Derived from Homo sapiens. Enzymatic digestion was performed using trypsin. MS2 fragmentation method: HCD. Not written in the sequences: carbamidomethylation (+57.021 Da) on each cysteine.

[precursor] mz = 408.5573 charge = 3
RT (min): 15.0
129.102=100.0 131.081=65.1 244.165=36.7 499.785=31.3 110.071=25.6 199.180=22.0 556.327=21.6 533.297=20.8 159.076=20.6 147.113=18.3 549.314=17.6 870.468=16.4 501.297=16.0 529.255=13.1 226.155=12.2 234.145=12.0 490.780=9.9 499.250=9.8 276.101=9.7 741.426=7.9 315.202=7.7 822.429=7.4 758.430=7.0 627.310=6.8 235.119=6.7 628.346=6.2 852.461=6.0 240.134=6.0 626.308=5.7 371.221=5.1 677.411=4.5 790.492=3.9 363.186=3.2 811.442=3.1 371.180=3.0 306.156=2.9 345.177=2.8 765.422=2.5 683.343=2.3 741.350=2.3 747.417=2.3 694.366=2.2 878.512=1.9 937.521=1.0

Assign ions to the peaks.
{"147.113": "y(1) +K", "244.165": "y(2) +P", "315.202": "y(3) +A", "549.314": "y(5) +PH", "677.411": "y(6) +K", "790.492": "y(7) +L", "937.521": "y(8) +M[Oxidation]", "533.297": "y(10) 2+ +GA", "159.076": "b(2) +SA", "129.102": "y(1)-H2O", "226.155": "y(2)-H2O", "501.297": "y(10)-CH4SO 2+", "131.081": "a(2)", "276.101": "int GAM[Oxidation]", "306.156": "int PHA", "110.071": "immonium H"}

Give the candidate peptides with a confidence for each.
SAGAM[Oxidation]LKPHAPK
Estimated confidence: 0.99

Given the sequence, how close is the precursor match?
Error in ppm: +0.7 (calculated m/z 408.5570).

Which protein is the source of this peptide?
Proteasome adapter and scaffold protein ECM29 (ECPAS, Q5VYK3), residues 1284 to 1295.

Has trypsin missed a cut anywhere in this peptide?
The peptide contains none.